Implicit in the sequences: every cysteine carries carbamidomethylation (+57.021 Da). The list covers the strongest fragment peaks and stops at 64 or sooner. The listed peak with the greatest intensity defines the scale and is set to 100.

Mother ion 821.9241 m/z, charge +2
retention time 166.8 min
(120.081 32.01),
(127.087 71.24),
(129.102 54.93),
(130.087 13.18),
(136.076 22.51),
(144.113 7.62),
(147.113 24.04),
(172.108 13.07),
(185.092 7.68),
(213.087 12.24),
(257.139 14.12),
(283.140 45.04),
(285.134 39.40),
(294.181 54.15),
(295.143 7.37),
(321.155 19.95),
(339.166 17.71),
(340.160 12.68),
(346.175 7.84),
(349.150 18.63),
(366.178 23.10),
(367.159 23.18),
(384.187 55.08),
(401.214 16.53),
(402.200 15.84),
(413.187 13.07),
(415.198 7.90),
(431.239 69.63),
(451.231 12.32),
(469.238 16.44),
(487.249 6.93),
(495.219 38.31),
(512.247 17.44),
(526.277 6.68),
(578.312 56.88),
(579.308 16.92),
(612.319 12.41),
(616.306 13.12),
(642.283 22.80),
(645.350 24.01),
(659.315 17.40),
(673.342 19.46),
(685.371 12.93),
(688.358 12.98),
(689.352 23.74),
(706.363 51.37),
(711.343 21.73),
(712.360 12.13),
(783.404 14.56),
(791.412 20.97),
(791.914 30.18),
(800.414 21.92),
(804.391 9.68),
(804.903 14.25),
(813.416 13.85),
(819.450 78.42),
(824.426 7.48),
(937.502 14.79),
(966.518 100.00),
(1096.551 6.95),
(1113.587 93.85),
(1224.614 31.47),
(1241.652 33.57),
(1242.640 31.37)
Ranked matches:
* [Carbamyl]-ETKQFFLQFHFK - confident
Modifications: carbamylation on the N-terminus; Elemental formula: C80H111N19O19; Calculated monoisotopic mass: 1641.8304 Da; Precursor error: +2.0 ppm; Matched intensity: 55%; Bond coverage: 10 of 11; Protein match: Splicing factor 3A subunit 2 (SF3A2, Q15428); Position in protein: 202-213; Observed mass: 1641.834 Da; Stretches of unproven order: E1-T2
Marked peaks: 120.081 is imm F, 129.102 is y_1-H2O, 130.087 is y_1-NH3, 147.113 is y_1, 257.139 is internal FH-CO, 285.134 is internal FH, 294.181 is y_2, 295.143 is internal FF, 384.187 is b_3-H2O, 402.200 is b_3, 431.239 is y_3, 469.238 is b_7(2+), 512.247 is b_4-H2O, 526.277 is internal LQFH, 578.312 is y_4, 659.315 is b_5-H2O, 685.371 is y_10(2+), 706.363 is y_5, 813.416 is prec-NH3(2+), 819.450 is y_6, 966.518 is y_7, 1096.551 is y_8-NH3, 1113.587 is y_8, 1224.614 is y_9-NH3, 1241.652 is y_9

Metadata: The sample analysed here came from Homo sapiens. Conditions of this sample: strain: LoVo. Proteins were proteolysed with trypsin. Peptides were fragmented with HCD.